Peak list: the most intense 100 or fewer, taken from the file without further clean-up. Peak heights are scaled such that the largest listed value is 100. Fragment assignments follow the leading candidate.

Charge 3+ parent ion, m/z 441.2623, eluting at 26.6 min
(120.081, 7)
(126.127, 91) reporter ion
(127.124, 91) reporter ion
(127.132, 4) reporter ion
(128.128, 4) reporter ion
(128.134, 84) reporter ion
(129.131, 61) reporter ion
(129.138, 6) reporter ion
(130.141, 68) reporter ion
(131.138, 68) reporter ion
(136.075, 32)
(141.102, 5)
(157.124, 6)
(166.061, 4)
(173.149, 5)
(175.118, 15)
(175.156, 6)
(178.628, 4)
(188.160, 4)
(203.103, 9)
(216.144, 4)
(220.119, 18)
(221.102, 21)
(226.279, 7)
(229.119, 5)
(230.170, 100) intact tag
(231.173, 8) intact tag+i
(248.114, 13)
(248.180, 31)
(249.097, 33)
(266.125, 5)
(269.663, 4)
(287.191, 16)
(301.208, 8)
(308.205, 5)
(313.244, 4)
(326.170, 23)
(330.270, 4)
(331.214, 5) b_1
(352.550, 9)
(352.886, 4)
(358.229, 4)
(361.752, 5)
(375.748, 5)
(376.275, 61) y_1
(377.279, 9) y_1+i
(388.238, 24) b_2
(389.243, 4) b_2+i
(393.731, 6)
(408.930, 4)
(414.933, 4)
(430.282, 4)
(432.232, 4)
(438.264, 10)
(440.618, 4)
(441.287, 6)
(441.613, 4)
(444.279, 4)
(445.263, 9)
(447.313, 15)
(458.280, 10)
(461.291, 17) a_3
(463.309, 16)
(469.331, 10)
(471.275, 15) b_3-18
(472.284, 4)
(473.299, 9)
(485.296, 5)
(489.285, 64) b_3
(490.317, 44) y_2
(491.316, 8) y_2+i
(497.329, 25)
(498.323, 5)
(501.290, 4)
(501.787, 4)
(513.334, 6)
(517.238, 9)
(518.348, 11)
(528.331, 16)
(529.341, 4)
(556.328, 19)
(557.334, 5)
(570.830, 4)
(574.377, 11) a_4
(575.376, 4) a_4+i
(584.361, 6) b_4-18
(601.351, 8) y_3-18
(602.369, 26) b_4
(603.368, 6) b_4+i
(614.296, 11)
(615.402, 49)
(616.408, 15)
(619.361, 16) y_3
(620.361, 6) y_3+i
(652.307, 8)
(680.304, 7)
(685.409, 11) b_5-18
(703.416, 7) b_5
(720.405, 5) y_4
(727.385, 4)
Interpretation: (tmt)-TGTLTENK(tmt), probability 0.99
PTMs: a TMT 6/10/11-plex tag on the N-terminus and a TMT 6/10/11-plex tag on K8; Elemental formula: C51[13C]8H102N12[15N]2O19; Calculated monoisotopic mass: 1320.7655 Da; Intensity explained: 59%; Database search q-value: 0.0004; Residues whose order the peaks leave open: none

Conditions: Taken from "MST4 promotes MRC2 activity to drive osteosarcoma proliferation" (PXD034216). Derived from Homo sapiens. Sample conditions: strain: SaOS-2; material: osteosarcoma cells; tmt mix: MST4 overexpression and empty vector control, three replicates each. Peptides were generated by digestion with trypsin. Recorded with HCD fragmentation (instrument: Orbitrap Fusion).